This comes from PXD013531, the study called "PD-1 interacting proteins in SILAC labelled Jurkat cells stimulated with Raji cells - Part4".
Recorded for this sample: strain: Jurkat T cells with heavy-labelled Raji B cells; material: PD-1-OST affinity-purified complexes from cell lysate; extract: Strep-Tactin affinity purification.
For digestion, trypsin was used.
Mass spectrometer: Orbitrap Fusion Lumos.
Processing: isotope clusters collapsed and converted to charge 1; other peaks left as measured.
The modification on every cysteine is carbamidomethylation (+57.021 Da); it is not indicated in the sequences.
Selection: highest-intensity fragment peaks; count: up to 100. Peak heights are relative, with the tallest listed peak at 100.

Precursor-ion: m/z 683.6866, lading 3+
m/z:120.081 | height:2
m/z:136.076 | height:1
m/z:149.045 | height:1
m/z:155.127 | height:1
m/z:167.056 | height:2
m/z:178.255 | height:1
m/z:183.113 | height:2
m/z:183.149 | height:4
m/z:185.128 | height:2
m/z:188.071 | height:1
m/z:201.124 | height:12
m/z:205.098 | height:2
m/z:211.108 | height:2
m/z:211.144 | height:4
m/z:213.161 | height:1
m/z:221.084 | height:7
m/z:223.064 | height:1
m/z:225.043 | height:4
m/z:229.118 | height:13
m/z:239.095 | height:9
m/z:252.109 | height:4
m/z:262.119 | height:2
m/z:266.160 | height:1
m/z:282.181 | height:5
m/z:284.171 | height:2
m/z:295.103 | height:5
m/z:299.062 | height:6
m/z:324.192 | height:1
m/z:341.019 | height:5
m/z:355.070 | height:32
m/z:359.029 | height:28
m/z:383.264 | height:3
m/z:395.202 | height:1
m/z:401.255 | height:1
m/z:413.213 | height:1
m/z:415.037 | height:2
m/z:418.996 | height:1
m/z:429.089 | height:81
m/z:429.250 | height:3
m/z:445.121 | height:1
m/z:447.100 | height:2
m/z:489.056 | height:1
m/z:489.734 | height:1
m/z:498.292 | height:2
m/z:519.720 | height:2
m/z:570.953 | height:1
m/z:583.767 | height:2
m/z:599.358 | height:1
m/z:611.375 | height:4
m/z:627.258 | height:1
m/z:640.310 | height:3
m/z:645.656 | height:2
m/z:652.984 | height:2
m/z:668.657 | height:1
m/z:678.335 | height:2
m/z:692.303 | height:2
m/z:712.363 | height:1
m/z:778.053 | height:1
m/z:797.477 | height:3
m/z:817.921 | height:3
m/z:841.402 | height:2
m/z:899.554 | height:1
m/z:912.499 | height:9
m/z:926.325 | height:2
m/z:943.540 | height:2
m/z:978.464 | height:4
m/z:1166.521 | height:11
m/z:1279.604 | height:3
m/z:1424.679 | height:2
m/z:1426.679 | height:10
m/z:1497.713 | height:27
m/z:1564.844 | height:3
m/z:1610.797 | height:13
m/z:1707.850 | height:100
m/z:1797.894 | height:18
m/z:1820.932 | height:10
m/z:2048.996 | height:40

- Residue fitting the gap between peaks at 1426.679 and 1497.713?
  The gap amounts to 71.034; the matching residue is alanine (A) at residue mass 71.037.

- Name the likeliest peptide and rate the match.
  EVLPLAFLGMHEIADEEK(+8) [0.99]

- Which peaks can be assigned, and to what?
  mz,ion
155.127,y1 +K(+8)
284.171,y2 +E
413.213,y3 +E
712.363,y6 +IAD
841.402,y7 +E
978.464,y8 +H
489.734,y8²⁺
1166.521,y10 +GM
583.767,y10²⁺
1279.604,y11 +L
640.310,y11²⁺
1426.679,y12 +F
1497.713,y13 +A
1610.797,y14 +L
1707.850,y15 +P
1820.932,y16 +L
229.118,b2 +EV
266.160,y2-H2O
395.202,y3-H2O
211.108,b2-H2O
324.192,b3-H2O
201.124,a2
183.149,internal-LP-CO
185.128,internal-LA
211.144,internal-LP
213.161,internal-VL
282.181,internal-PLA
429.250,internal-PLAF
599.358,internal-PLAFLG
120.081,F immonium

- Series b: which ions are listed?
  b2.

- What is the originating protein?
  Proteasome adapter and scaffold protein ECM29 (ECPAS, Q5VYK3), residues 1480 to 1497.